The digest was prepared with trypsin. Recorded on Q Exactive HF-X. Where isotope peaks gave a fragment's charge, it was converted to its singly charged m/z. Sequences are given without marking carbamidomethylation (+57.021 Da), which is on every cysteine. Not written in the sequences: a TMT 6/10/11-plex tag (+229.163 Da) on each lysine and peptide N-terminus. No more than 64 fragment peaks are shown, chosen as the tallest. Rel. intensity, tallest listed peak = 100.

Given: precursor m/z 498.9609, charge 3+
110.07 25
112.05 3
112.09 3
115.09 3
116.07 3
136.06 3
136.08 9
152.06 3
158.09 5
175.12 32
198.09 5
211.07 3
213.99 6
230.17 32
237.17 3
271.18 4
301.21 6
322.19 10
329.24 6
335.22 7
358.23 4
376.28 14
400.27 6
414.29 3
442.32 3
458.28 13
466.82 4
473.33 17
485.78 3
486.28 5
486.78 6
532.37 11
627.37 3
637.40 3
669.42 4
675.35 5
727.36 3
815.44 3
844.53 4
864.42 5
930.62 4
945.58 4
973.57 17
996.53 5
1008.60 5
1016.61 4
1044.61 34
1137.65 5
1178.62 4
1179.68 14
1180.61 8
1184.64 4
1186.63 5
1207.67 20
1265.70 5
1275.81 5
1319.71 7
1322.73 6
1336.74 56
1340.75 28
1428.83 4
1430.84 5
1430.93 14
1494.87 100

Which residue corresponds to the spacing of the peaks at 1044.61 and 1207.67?
gap=163.06; residue=tyrosine (Y); residue mass=163.06

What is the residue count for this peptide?
The peptide has 8 residues.

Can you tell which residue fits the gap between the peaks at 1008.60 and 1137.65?
The step is 129.05; glutamate (E) has residue mass 129.04 and matches it.

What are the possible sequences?
1. QEKEAYIR (99%)

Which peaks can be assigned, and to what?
{"p": 1494.87, "b5": 1044.61, "y1": 175.12, "tag ion": 230.17, "b6": 1207.67, "b4": 973.57, "a6": 1179.68, "immonium Y": 136.08, "y7": 1137.65, "y1-NH3": 158.09, "y6": 1008.60, "a5": 1016.61, "a4": 945.58, "b3": 844.53, "b1": 358.23, "y2-NH3": 271.18, "immonium R-NH3": 112.09}

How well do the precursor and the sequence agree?
The calculated m/z comes out at 498.9609, for an error of +0.1 ppm.